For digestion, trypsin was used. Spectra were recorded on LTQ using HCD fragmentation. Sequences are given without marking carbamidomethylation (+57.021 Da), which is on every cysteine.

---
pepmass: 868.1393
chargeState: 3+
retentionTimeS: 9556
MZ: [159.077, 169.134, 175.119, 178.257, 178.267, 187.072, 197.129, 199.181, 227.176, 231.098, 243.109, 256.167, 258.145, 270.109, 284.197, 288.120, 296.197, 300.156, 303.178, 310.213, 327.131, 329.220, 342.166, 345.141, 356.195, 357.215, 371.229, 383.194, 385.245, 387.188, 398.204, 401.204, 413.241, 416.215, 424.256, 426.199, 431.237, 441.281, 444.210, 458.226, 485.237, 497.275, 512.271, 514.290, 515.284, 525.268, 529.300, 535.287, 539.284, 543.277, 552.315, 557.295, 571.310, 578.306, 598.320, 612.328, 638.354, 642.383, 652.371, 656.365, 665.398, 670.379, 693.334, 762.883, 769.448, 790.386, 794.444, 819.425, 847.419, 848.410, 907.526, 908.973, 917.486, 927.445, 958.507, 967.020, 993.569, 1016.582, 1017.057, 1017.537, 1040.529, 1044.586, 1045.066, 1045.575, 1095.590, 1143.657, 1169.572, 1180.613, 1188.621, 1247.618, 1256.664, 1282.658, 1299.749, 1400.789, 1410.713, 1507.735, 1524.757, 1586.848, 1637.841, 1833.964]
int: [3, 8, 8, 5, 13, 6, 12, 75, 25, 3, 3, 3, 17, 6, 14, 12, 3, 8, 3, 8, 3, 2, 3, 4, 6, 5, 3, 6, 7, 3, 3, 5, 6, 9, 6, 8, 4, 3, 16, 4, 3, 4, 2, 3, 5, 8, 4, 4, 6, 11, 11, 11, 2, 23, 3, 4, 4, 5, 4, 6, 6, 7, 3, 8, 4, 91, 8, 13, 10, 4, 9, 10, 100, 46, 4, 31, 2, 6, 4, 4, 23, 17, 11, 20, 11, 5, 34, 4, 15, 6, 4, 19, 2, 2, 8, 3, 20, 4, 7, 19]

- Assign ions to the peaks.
  175.119: y1, 303.178: y2, 431.237: y3, 578.306: y4, 693.334: y5, 790.386: y6, 927.445: y7, 1040.529: y8, 1169.572: y9, 1282.658: y10, 1410.713: y11, 1524.757: y12, 762.883: y12^2, 1637.841: y13, 819.425: y13^2, 1833.964: y15, 917.486: y15^2, 967.020: y16^2, 1045.066: y18^2, 1095.590: y19^2, 1188.621: y21^2, 227.176: b2, 284.197: b3, 413.241: b4, 514.290: b5, 571.310: b6, 670.379: b7, 769.448: b8, 1507.735: y12-NH3, 908.973: y15-NH3^2, 958.507: y16-NH3^2, 652.371: b7-H2O, 199.181: a2, 385.245: a4, 642.383: a7, 159.077: int(TG), 169.134: int(VP-CO), 187.072: int(GE), 197.129: int(VP), 231.098: int(ET), 243.109: int(NQ), 256.167: int(GVV), 258.145: int(TGV), 270.109: int(GET-H2O), 288.120: int(GET), 296.197: int(VVP), 300.156: int(IGE), 310.213: int(PVI), 345.141: int(GETG), 356.195: int(INQ), 357.215: int(TGVV), 387.188: int(ETGV), 401.204: int(IGET), 424.256: int(PVIN), 485.237: int(NQIE), 552.315: int(PVINQ), 665.398: int(PVINQI), 1045.575: y18^2 M+1

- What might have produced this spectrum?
  IIGETGVVPVINQIELHPDFQQR (0.99)

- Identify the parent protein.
  Probable oxidoreductase protein, aldo/keto reductase family (RHE_CH03966, Q2K375), residues 175 to 197.

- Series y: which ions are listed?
  y1, y2, y3, y4, y5, y6, y7, y8, y9, y10, y11, y12, y13, y15, y16, y18, y19 and y21.

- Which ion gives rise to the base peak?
  m/z 917.486, ion y15^2, the last 15 residues (PVINQIELHPDFQQR), charge 2+.

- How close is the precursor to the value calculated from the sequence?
  Error in ppm: +1.8 (calculated m/z 868.1378).